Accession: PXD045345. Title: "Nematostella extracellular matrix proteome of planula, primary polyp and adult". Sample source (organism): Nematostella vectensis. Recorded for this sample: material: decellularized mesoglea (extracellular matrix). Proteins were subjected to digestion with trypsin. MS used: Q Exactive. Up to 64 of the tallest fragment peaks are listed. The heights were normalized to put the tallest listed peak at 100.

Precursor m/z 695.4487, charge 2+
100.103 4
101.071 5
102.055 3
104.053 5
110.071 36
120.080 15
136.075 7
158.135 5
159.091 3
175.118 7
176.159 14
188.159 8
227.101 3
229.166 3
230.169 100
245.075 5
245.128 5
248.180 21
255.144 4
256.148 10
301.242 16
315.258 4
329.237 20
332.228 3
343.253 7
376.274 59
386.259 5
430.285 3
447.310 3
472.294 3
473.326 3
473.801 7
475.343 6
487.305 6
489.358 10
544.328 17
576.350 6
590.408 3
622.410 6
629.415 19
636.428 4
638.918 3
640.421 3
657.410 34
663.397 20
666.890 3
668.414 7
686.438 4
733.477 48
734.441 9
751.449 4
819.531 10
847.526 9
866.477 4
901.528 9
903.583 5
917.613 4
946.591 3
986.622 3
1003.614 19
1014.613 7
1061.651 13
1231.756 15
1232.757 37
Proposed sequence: (tmt)-VGTGLPFIK(tmt), 99%
Mods: a TMT 6/10/11-plex tag on the N-terminus and a TMT 6/10/11-plex tag on K9
Elemental formula: C61[13C]8H114N12[15N]2O15
Monoisotopic mass: 1388.8797 Da
Error: +2.3 ppm
Explained intensity: 53%
Backbone bonds with an ion: 8 of 8
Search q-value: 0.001
Peak labels:
100.103 4 ?
101.071 5 ?
102.055 3 ?
104.053 5 ?
110.071 36 ?
120.080 15 immonium F
136.075 7 ?
158.135 5 ?
159.091 3 ?
175.118 7 ?
176.159 14 ?
188.159 8 ?
227.101 3 ?
229.166 3 ?
230.169 100 whole tag
245.075 5 ?
245.128 5 ?
248.180 21 ?
255.144 4 ?
256.148 10 ?
301.242 16 a1
315.258 4 ?
329.237 20 b1
332.228 3 ?
343.253 7 ?
376.274 59 y1
386.259 5 b2
430.285 3 ?
447.310 3 ?
472.294 3 ?
473.326 3 ?
473.801 7 ?
475.343 6 ?
487.305 6 b3
489.358 10 y2
544.328 17 b4
576.350 6 ?
590.408 3 ?
622.410 6 ?
629.415 19 a5
636.428 4 y3
638.918 3 ?
640.421 3 ?
657.410 34 b5
663.397 20 ?
666.890 3 ?
668.414 7 ?
686.438 4 prec-H2O 2+
733.477 48 y4
734.441 9 ?
751.449 4 ?
819.531 10 ?
847.526 9 ?
866.477 4 ?
901.528 9 b7
903.583 5 y6
917.613 4 ?
946.591 3 ?
986.622 3 y7-H2O
1003.614 19 ?
1014.613 7 b8
1061.651 13 y8
1231.756 15 ?
1232.757 37 ?